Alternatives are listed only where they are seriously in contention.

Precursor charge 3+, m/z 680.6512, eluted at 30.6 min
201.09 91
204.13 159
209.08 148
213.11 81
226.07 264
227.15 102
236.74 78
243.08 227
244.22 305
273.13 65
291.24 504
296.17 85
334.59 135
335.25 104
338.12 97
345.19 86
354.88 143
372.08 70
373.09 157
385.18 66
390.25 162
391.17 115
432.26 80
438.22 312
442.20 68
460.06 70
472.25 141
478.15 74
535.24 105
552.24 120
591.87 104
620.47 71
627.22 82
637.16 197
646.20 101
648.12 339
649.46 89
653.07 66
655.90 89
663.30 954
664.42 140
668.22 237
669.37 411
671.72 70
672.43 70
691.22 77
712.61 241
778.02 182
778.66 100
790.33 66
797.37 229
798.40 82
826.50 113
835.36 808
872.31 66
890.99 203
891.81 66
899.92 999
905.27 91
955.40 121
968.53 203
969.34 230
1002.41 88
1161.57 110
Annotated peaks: 335.25 y2 | 472.25 y3 | 236.74 y3^2 | 668.22 y5 | 797.37 y6 | 648.12 y10^2 | 432.26 y10^3 | 712.61 y11^2 | 778.02 y12^2 | 835.36 y13^2 | 899.92 y14^2 | 243.08 b2 | 372.08 b3 | 226.07 b2-NH3 | 798.40 y6 iso1
Possible identities: {"NQENMEIRLDEPVHC[Carbamidomethyl]R": 0.99}
Modifications: carbamidomethylation on C15; Molecular formula: C82H134N28O29S2; Calculated mass: 2038.9313 Da; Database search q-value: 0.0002; From protein: Putative aminopeptidase YhfE (yhfE, O07603); Protein positions: 136-151

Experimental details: The sample is from Bacillus subtilis subsp. subtilis NCIB 3610 = ATCC 6051 = DSM 10. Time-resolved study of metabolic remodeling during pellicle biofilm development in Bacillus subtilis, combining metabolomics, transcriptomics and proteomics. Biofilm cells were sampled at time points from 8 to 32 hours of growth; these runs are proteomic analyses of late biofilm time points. The sample: strain: NCIB 3610; material: pellicle biofilm cells; time: 28 h. The digest was prepared with trypsin. Fragmentation technique: HCD. Fragment m/z values are accurate only to about 0.5.